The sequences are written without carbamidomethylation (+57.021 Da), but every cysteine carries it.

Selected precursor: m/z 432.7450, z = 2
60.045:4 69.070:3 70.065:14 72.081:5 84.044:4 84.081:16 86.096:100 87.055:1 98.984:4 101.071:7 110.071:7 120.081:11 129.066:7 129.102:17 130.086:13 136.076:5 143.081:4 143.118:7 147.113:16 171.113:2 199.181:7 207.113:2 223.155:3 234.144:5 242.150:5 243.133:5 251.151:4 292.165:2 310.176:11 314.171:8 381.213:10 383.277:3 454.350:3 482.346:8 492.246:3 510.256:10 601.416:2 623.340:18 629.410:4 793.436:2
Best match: AGIIEAYK
How sure: 99%
Mods: none | Precursor mass error: +0.2 ppm | Cleavages seen: 6 of 7 | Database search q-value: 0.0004 | Protein match: DNA gyrase subunit A (gyrA, P48370) | Protein positions: 231-238 | Taxon: Helicobacter pylori | Observed mass: 863.475 Da
Peak labels: 147.113 (y1) | 310.176 (y2) | 381.213 (y3) | 510.256 (y4) | 623.340 (y5) | 129.066 (b2) | 242.150 (b3) | 129.102 (y1-18) | 130.086 (y1-17) | 292.165 (y2-18) | 492.246 (y4-18) | 101.071 (a2) | 143.118 (int. GI-28) | 171.113 (int. GI) | 243.133 (int. IE) | 314.171 (int. IEA) | 84.044 (immonium E-18) | 84.081 (immonium K-17) | 86.096 (immonium L/I) | 136.076 (immonium Y)

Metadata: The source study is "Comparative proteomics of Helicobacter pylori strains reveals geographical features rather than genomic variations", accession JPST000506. Experimental condition: organism: Helicobacter pylori. Cleavage enzyme: trypsin.